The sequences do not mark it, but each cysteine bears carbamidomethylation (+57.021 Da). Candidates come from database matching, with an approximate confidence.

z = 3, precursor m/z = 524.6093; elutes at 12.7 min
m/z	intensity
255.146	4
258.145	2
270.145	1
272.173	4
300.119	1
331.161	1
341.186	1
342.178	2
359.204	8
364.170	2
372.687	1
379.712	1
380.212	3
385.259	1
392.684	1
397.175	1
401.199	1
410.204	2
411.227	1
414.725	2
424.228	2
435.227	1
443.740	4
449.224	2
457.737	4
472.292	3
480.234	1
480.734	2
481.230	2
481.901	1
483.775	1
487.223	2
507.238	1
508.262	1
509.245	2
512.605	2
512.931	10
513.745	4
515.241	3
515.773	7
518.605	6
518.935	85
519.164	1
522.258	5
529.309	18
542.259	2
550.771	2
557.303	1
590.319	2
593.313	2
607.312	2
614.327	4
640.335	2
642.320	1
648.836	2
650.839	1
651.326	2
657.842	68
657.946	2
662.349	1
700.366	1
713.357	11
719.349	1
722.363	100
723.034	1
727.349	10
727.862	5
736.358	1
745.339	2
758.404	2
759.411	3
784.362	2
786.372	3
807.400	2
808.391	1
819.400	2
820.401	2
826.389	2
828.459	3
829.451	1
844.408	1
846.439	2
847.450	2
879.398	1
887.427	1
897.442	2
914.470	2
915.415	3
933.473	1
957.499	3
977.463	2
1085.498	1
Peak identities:
ion	m/z
y2	272.173
y3	359.204
y4	472.292
y5	529.309
y8	828.459
y9	957.499
y10^2+	557.303
y11^2+	614.327
y12^2+	657.842
y13^2+	722.363
b2	258.145
b6^2+	372.687
b7^2+	401.199
b8	914.470
b8^2+	457.737
b9^2+	522.258
b10^2+	550.771
b11^2+	607.312
y2-NH3	255.146
y3-NH3	342.178
y6-H2O	640.335
y12-H2O^2+	648.836
y13-H2O^2+	713.357
b6-NH3^2+	364.170
b7-NH3	784.362
b7-NH3^2+	392.684
b8-NH3	897.442
b8-NH3^2+	449.224
b9-NH3^2+	513.745
b10-NH3^2+	542.259
b12-NH3^2+	642.320
parent-H2O^3+	518.605
parent-NH3^3+	518.935
int. ESNR	487.223
Likeliest peptide: KESNREGLEGISPR
Certainty: 99%
PTMs: none
Elemental formula: C64H110N22O24
Precursor error: -0.2 ppm
Explained intensity: 74%
Backbone bonds with an ion: 12 of 13
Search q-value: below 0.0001
Taxon: Myxococcus xanthus
Precursor neutral mass: 1570.806 Da
Order not shown by the fragments: P13-R14

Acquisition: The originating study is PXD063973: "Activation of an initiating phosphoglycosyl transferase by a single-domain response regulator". In terms of species, the sample is from Myxococcus xanthus DK 1622. The sample: strain: DK1622 background; material: cells. Digestion was done with trypsin. MS/MS on Orbitrap Exploris 480, fragmentation by HCD.